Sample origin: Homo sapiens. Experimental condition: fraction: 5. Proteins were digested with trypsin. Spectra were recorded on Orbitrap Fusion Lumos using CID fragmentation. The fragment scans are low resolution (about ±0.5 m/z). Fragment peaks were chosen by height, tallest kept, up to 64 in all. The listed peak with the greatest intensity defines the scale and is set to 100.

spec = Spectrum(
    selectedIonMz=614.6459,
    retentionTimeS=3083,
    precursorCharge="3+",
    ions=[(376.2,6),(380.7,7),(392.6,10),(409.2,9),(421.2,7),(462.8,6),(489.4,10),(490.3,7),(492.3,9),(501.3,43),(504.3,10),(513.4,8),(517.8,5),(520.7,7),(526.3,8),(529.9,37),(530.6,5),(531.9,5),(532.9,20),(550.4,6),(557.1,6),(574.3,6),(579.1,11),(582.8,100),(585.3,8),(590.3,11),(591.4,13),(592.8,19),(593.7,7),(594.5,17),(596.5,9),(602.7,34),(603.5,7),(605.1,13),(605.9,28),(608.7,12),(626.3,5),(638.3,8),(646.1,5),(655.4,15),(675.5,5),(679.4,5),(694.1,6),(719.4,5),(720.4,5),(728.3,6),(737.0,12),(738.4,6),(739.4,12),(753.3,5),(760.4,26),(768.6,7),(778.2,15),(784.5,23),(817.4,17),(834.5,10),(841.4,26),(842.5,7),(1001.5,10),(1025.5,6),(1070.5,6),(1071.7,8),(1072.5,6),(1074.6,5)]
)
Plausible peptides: {"[TMT6plex]-AGPAEEGPSGPM[Oxidation]EVLR": 0.90}
Modified residues: a TMT 6/10/11-plex tag on the N-terminus and oxidation on M12 | Precursor mass error: -1.8 ppm | Cleavages seen: 9 of 15 | Species: Homo sapiens | Precursor neutral mass: 1840.916 Da | Residues the ladder does not order: A1-A4, P8-S9, M12-V14
Peak assignments: y6^2 = 380.7, y7^2 = 409.2, y9-H2O^2 = 492.3, y9^2 = 501.3, b9-H2O^2 = 504.3, b9^2 = 513.4, b4 = 526.3, y10^2 = 529.9, b10-H2O^2 = 532.9, y11-H2O^2 = 585.3, b11^2 = 590.3, y11^2 = 594.5, p-H2O^3 = 608.7, b5 = 655.4, b13-H2O^2 = 719.4, y6 = 760.4, b14^2 = 778.2, b6 = 784.5, y7 = 817.4, b15^2 = 834.5, b7 = 841.4, b7 13C = 842.5, y9 = 1001.5, b9 = 1025.5